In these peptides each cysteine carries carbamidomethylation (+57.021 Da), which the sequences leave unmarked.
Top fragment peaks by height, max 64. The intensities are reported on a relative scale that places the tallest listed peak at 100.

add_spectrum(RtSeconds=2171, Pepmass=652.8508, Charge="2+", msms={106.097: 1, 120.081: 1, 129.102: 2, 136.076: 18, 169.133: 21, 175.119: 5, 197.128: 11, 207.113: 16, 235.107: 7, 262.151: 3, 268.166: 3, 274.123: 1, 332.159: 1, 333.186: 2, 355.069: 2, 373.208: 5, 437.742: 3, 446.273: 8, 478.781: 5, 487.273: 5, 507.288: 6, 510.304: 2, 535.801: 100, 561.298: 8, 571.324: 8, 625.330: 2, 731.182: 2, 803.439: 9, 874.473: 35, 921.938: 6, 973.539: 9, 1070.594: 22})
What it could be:
#1 YAPVAK[GG]DLASR | almost certain, 99%
Elemental formula: C57H93N17O18
Calculated mass: 1303.6884 Da
Mass error: -1.1 ppm
Protein: Succinate dehydrogenase [ubiquinone] flavoprotein subunit, mitochondrial (Sdha, Q8K2B3)
Species: Mus musculus
Precursor neutral mass: 1303.687 Da
Residues the ladder does not order: none
Fragment assignments: y1 175.119 | y2 262.151 | y3 333.186 | y4 446.273 | y5 561.298 | y6 803.439 | y7 874.473 | y7^2+ 437.742 | y8 973.539 | y8^2+ 487.273 | y9 1070.594 | y9^2+ 535.801 | y10^2+ 571.324 | b2 235.107 | b3 332.159 | a2 207.113 | internal PV-CO 169.133 | internal PV 197.128 | internal APV 268.166 | internal PVAK[GG] 510.304 | internal PVAK[GG]D 625.330 | immonium Y 136.076

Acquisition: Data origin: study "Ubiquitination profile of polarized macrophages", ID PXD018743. Sample source (organism): Mus musculus. Experimental condition: material: macrophages; treatment: vehicle (PBS); extract: K-ε-GG ubiquitin remnant peptide enrichment. The peptides result from digestion with trypsin. Spectra from Q Exactive, fragmentation method HCD.